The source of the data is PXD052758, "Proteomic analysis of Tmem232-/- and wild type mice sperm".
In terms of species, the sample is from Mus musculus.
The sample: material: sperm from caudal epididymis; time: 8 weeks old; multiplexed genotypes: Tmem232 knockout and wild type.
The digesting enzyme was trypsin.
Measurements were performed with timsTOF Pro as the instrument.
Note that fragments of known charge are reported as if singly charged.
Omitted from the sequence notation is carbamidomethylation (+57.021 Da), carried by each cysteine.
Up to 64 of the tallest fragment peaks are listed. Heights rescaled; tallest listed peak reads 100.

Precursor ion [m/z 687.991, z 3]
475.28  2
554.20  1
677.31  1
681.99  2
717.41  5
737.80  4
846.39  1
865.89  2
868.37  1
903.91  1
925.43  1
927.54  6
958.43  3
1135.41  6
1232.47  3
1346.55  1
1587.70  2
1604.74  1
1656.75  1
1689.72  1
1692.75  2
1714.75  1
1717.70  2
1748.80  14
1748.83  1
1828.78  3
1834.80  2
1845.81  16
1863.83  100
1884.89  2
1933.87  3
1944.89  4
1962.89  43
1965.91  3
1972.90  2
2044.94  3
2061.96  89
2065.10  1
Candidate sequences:
#1 VVDGSFFSEEPLELLSQK and a calcium ion in place of two protons (+37.947 Da), position not fixed by the fragments (90%)
Assigned peaks: 1863.83 -> y16, 2061.96 -> precursor, 1962.89 -> y17, 1845.81 -> y16-H2O, 1748.80 -> y15, 1135.41 -> b10, 927.54 -> y8, 717.41 -> y6, 1944.89 -> y17-H2O, 1232.47 -> b11, 865.89 -> y15-H2O^2+, 681.99 -> precursor-H2O^3+, 475.28 -> y4, 1587.70 -> b14, 846.39 -> y14^2+, 1604.74 -> y13